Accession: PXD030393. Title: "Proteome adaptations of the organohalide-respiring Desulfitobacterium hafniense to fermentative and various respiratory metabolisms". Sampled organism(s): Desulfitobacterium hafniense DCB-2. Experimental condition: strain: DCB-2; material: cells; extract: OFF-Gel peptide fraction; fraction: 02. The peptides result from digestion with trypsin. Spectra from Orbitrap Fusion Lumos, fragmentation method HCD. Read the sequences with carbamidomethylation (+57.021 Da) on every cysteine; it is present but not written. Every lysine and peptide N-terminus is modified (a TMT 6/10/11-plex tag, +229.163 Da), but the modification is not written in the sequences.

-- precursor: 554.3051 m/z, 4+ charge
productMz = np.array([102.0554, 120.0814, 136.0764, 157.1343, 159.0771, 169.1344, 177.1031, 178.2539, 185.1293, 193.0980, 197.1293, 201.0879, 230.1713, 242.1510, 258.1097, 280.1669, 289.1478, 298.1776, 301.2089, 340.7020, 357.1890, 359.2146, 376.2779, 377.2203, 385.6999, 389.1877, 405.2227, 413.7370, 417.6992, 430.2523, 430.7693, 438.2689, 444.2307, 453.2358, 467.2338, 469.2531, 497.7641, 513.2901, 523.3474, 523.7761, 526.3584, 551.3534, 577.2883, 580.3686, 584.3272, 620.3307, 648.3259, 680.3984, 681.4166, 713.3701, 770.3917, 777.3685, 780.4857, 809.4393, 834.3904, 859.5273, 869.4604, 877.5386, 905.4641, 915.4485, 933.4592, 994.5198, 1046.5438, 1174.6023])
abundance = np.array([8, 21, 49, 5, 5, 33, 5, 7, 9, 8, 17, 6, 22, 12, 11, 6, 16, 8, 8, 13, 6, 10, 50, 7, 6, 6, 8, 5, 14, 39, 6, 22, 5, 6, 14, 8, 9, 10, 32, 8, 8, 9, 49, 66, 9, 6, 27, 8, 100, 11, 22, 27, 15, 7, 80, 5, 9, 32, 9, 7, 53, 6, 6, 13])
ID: EAM(+15.99)AEGVLAGYPVTGFK
Match confidence: 0.99
Theoretical neutral mass: 2213.1808 Da
Precursor error: +4.7 ppm
Backbone bonds with an ion: 15 of 16
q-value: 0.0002
Protein match: Elongation factor G (Dhaf_2972, B8FYS2)
Position in protein: 524-540
Species: Desulfitobacterium hafniense
Residues whose order the peaks leave open: A9-G10
Annotation: 681.4166 [y4], 834.3904 [b6], 580.3686 [y3], 933.4592 [b7], 376.2779 [y1], 136.0764 [imm. Y], 577.2883 [b3], 430.2523 [b2], 169.1344 [PV-CO internal], 877.5386 [y6], 523.3474 [y2], 777.3685 [b5], 648.3259 [b4], 770.3917 [b6-CH4SO], 230.1713 [tag ion], 120.0814 [imm. F], 197.1293 [PV internal], 780.4857 [y5], 1174.6023 [b10], 242.1510 [LAG internal], 258.1097 [AEG internal], 713.3701 [b5-CH4SO], 513.2901 [b3-CH4SO], 359.2146 [b1], 869.4604 [b7-CH4SO], 905.4641 [a7], 584.3272 [b4-CH4SO], 185.1293 [LA internal], 298.1776 [PVT internal], 102.0554 [imm. E], 915.4485 [b7-H2O], 201.0879 [AE internal], 620.3307 [a4], 280.1669 [PVT-H2O internal], 1046.5438 [b8], 859.5273 [y6-H2O], 157.1343 [LA-CO internal], 159.0771 [TG internal]